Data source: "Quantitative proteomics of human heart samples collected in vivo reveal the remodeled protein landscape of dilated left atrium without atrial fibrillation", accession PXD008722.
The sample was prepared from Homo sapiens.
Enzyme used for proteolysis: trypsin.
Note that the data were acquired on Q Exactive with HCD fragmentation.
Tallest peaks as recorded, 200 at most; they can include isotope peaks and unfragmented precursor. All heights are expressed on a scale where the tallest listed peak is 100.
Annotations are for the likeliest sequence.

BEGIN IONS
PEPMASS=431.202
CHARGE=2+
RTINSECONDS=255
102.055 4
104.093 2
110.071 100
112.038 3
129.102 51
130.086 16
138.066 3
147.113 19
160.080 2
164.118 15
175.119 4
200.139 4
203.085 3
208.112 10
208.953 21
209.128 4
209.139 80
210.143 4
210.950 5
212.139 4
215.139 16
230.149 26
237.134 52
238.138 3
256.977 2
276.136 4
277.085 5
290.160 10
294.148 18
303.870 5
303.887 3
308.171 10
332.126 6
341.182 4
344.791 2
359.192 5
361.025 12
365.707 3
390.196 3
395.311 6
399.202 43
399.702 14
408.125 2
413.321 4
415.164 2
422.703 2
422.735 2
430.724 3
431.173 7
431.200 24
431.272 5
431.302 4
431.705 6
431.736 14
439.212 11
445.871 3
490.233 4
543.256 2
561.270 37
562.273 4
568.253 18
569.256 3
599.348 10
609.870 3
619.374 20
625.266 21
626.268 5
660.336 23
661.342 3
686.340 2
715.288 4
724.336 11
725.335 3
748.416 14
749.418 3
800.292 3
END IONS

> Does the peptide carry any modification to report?
Yes, modified as follows: oxidation on M6.

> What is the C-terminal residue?
K, lysine.

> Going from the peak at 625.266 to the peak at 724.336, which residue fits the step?
The spacing comes out at 99.070. That corresponds to valine (V), residue mass 99.068.

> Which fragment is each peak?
{"147.113": "y1", "294.148": "y2", "625.266": "y5", "724.336": "y6", "237.134": "b2", "308.171": "b3", "439.212": "b4", "568.253": "b5", "715.288": "b6", "129.102": "y1-18", "130.086": "y1-17", "230.149": "y2-64", "276.136": "y2-18", "359.192": "y3-64", "490.233": "y4-64", "561.270": "y5-64", "660.336": "y6-64", "290.160": "b3-18", "209.139": "a2", "399.202": "parent-64(2+)", "431.200": "parent(2+)", "203.085": "AM internal", "277.085": "EM[Oxidation] internal", "332.126": "AME internal", "408.125": "MEM[Oxidation] internal", "102.055": "Imm-E", "110.071": "Imm-H", "210.143": "a2 M+1", "238.138": "b2 M+1", "399.702": "parent-64(2+) M+1", "431.705": "parent(2+) M+1", "562.273": "y5-64 M+1", "569.256": "b5 M+1", "626.268": "y5 M+1", "661.342": "y6-64 M+1", "725.335": "y6 M+1"}

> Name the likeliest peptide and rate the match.
HVAMEM[Oxidation]K
Match confidence: 99%
Next best: nothing close